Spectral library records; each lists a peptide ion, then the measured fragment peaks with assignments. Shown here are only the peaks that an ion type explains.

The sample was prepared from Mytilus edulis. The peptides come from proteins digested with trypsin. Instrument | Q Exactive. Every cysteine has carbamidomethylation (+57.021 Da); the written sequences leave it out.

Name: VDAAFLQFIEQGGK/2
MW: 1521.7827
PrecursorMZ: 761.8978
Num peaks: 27
120.0804 100 imm F
129.1018 42 y(1)-H2O
147.1121 23 y(1)
187.0708 20 internal DA
187.1067 19 a(2)
215.1019 95 b(2)
219.1117 18 internal AF
242.1493 23 internal LQ
258.1064 59 internal EQ
261.1564 46 y(3)
276.1324 14 internal QF
286.1385 89 b(3)
290.1487 20 internal AAF
329.1810 24 a(4)
357.1754 31 b(4)
372.1882 45 y(4)-NH3
389.2144 65 y(4)
405.1742 34 internal DAAF
500.2444 25 y(5)-H2O
504.2417 12 b(5)
518.2550 78 y(5)
631.3387 48 y(6)
778.4054 76 y(7)
889.4407 50 y(8)-NH3
906.4661 50 y(8)
1019.5458 66 y(9)
1166.6206 51 y(10)
ID confidence: confident

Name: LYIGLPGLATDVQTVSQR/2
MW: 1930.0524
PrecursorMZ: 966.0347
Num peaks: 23
136.0757 7 imm Y
155.0811 4 internal PG
249.1593 13 a(2)
268.1657 6 internal GLP
277.1544 12 b(2)
284.1971 14 internal IGL
334.1749 8 internal YIG
339.2010 3 internal PGLA
419.2646 7 a(4)
447.2613 11 b(4)
555.2770 4 internal PGLATD
590.3241 6 y(5)
686.3630 16 y(13)(2+)
718.3854 6 y(6)
817.4529 16 y(7)
932.4703 7 y(8)
1033.5259 13 y(9)
1104.5638 18 y(10)
1217.6423 4 y(11)
1274.6694 8 y(12)
1353.7173 3 y(13)-H2O
1354.6963 4 y(13)-NH3
1371.7233 100 y(13)
ID confidence: confident

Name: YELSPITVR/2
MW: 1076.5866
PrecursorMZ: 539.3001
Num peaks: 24
84.0444 6 imm E-H2O
86.0966 37 imm L/I
102.0549 8 imm E
136.0752 100 imm Y
173.1275 7 internal LS-CO
175.1185 17 y(1)
183.1486 5 internal PI-CO
201.1221 8 internal LS
211.1426 3 internal PI
215.1381 4 internal IT
265.1174 67 a(2)
274.1859 5 y(2)
293.1121 46 b(2)
293.1881 10 y(5)(2+)
358.2054 4 y(3)-NH3
375.2341 6 y(3)
488.3168 4 y(4)
568.3416 3 y(5)-NH3
585.3701 54 y(5)
672.4014 44 y(6)
767.4724 4 y(7)-H2O
785.4854 69 y(7)
896.5089 4 y(8)-H2O
914.5316 15 y(8)
ID confidence: confident

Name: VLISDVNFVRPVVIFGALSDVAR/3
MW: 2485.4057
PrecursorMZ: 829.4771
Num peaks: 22
175.1179 19 y(1)
185.1645 52 a(2)
197.1274 8 internal PV
201.1230 7 internal IS
213.1586 39 b(2)
302.1341 6 internal SDV
345.2229 21 y(3)
460.2477 6 y(4)
547.2869 7 y(5)
660.3550 5 y(6)
750.4277 7 y(14)(2+)
788.4214 35 y(8)
799.9745 7 y(15)(2+)
930.5168 32 y(17)(2+)
935.4940 43 y(9)
980.0538 35 y(18)(2+)
1037.5955 7 y(19)(2+)
1072.5801 8 y(20)-NH3(2+)
1081.0884 75 y(20)(2+)
1137.6219 44 y(21)(2+)
1138.1268 100 y(21)(2+) isotope
1343.7550 21 y(13)
ID confidence: confident

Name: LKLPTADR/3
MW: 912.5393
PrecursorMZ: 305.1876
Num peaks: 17
70.0655 64 imm P
74.0602 11 imm T
84.0810 35 imm K-NH3
86.0966 100 imm L/I
112.0868 3 imm R-NH3
158.0918 8 y(1)-NH3
175.1184 51 y(1)
224.1749 5 b(2)-H2O
242.1861 15 b(2)
273.1190 6 y(2)-NH3
280.1448 8 y(5)(2+)
290.1457 13 y(2)
355.2720 9 b(3)
361.1817 28 y(3)
462.2291 13 y(4)
541.2706 28 y(5)-H2O
559.2808 18 y(5)
ID confidence: confident